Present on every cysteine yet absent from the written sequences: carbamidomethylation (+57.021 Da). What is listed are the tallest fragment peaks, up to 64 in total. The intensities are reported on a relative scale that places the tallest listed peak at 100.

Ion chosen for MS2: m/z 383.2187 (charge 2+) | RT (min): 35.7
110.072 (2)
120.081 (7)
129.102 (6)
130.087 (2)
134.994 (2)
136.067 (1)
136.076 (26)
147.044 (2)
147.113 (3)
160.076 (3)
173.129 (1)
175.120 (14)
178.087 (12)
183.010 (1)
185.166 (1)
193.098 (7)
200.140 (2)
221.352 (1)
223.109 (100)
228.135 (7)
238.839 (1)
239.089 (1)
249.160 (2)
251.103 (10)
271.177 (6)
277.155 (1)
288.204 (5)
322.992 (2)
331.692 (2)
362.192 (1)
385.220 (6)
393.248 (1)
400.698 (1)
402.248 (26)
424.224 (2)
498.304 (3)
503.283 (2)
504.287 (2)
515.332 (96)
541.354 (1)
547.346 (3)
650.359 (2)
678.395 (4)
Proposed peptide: SYLNIR
Certainty: 50%
Next best: SYLNLR, 50%
I/L variants: identical fragment masses.
Precursor neutral mass: 764.423 Da
Interpreted peaks under the best match: 136.076 -> Imm-Y; 175.120 -> y1; 200.140 -> internal LN-CO; 223.109 -> a2; 228.135 -> internal LN; 249.160 -> internal YL-CO; 251.103 -> b2; 271.177 -> y2-NH3; 277.155 -> internal YL; 288.204 -> y2; 385.220 -> y3-NH3; 402.248 -> y3; 498.304 -> y4-NH3; 504.287 -> internal YLNI; 515.332 -> y4; 678.395 -> y5

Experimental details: Material from Homo sapiens was analysed. Peptides were produced with trypsin as the protease. Fragment ions were generated by HCD.